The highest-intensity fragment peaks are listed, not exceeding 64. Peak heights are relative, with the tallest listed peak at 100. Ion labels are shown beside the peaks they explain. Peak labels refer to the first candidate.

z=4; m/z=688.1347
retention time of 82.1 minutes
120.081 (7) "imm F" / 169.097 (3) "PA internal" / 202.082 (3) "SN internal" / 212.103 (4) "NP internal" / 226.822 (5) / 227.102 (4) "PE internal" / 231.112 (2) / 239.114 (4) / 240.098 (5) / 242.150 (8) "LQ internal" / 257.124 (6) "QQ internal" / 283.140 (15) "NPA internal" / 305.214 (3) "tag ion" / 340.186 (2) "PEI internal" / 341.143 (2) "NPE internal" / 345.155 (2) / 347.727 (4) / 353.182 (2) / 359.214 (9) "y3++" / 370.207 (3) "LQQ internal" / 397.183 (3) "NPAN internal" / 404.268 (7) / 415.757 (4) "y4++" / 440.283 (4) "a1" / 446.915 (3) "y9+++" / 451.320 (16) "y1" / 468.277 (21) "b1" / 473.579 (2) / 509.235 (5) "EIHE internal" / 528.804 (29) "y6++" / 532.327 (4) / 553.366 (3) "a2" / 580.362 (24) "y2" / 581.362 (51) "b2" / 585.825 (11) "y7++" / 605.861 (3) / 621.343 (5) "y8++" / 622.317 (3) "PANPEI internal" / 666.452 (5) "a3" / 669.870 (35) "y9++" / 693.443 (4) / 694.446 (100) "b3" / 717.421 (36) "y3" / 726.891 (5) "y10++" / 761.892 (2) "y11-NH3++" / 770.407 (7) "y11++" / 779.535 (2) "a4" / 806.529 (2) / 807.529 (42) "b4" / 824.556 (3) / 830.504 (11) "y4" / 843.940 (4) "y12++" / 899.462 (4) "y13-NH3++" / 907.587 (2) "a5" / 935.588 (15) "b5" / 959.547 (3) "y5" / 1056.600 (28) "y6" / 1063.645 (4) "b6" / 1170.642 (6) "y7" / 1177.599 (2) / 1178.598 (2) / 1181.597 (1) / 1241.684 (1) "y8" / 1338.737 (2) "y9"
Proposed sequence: [TMTpro]-YLLLQQFSNPANPEIHEK[TMTpro] (confidence 0.99)
Theoretical neutral mass: 2748.5096 Da; Share of listed intensity explained: 91%; Cleavages seen: 17 of 17; Observed mass: 2748.510 Da

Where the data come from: Digestion: trypsin. Instrument: Orbitrap Fusion Lumos.